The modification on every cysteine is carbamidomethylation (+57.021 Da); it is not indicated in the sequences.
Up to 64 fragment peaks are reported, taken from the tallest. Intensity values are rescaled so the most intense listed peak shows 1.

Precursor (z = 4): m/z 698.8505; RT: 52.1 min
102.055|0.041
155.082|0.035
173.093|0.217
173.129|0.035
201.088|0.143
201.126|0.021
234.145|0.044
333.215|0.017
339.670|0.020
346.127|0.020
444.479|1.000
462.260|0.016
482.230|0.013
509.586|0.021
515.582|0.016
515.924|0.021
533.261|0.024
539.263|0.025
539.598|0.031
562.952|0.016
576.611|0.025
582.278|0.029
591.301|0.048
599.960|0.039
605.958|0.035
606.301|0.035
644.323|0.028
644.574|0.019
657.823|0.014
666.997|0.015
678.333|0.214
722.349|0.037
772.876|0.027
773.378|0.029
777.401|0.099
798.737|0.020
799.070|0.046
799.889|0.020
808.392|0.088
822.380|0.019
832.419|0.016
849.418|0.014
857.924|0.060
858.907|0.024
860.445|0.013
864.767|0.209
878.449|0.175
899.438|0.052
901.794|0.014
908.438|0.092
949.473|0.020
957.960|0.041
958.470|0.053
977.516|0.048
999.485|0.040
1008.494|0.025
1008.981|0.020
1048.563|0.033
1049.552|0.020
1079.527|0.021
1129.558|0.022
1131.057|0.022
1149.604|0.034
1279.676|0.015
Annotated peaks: 234.145 is y2 +SK | 333.215 is y3 +V | 462.260 is y4 +E | 591.301 is y5 +E | 678.333 is y6 +S | 339.670 is y6^2 | 777.401 is y7 +V | 878.449 is y8 +T | 977.516 is y9 +V | 1048.563 is y10 +A | 1149.604 is y11 +T | 772.876 is y14^2 +EHE | 515.582 is y14^3 | 1079.527 is y19^2 | 798.737 is y21^3 +HV | 832.419 is y22^3 +T | 864.767 is y23^3 +P | 201.088 is b2 +AE | 822.380 is b14^2 | 582.278 is b15^3 +T | 908.438 is b16^2 +A | 605.958 is b16^3 | 957.960 is b17^2 +V | 1008.494 is b18^2 +T | 860.445 is y8-18 | 949.473 is y17-17^2 | 899.438 is b16-18^2 | 999.485 is b18-18^2 | 173.093 is a2 | 173.129 is int(VT-28) | 201.126 is int(VT) | 346.127 is int(SEE) | 102.055 is immonium E | 773.378 is y14^2 iso1 | 799.070 is y21^3 iso1 | 958.470 is b17^2 iso1
Ranked matches: {"AEPTHVNEEKLEHETAVTVSEEVSK": "very high"}
Modified residues: none; Elemental formula: C118H190N32O46; Theoretical neutral mass: 2791.3512 Da; Precursor error: +7.8 ppm; Bonds covered: 15 of 24; From protein: A-kinase anchor protein 12 (AKAP12, Q02952); Residues the ladder does not order: A1-E2, H5-V6, N7-L11, E12-E14, S24-K25

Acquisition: Taxon: Homo sapiens. The fragmentation method was HCD.